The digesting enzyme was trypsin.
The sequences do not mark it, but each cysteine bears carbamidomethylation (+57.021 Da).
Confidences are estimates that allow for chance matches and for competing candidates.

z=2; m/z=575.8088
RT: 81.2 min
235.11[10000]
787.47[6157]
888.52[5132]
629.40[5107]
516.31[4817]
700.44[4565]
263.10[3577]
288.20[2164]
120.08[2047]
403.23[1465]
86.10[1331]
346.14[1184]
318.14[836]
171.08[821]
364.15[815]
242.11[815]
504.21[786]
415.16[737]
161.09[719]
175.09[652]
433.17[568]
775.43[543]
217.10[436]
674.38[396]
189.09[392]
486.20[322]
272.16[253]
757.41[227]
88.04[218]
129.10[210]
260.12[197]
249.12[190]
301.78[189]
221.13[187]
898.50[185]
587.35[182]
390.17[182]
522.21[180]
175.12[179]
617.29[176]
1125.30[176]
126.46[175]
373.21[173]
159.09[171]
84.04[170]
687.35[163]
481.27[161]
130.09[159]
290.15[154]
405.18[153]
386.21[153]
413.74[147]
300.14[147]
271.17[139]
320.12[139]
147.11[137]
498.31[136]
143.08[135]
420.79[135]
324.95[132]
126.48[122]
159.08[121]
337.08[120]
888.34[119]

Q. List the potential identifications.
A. DFTSAIIDRL
Est. probability: 99%

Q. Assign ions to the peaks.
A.
- y2, 288.20
- y3, 403.23
- y4, 516.31
- y5, 629.40
- y6, 700.44
- y7, 787.47
- y8, 888.52
- b2, 263.10
- b3, 364.15
- b5, 522.21
- y2-NH3, 271.17
- y3-NH3, 386.21
- y4-H2O, 498.31
- b3-H2O, 346.14
- b4-H2O, 433.17
- b5-H2O, 504.21
- b6-H2O, 617.29
- a1, 88.04
- a2, 235.11
- int(TS-CO), 161.09
- int(TS-H2O), 171.08
- int(TS), 189.09
- int(FT-CO), 221.13
- int(TSA-H2O), 242.11
- int(FT), 249.12
- int(TSA), 260.12
- int(SAI), 272.16
- int(TSAI), 373.21
- immonium L/I, 86.10
- immonium F, 120.08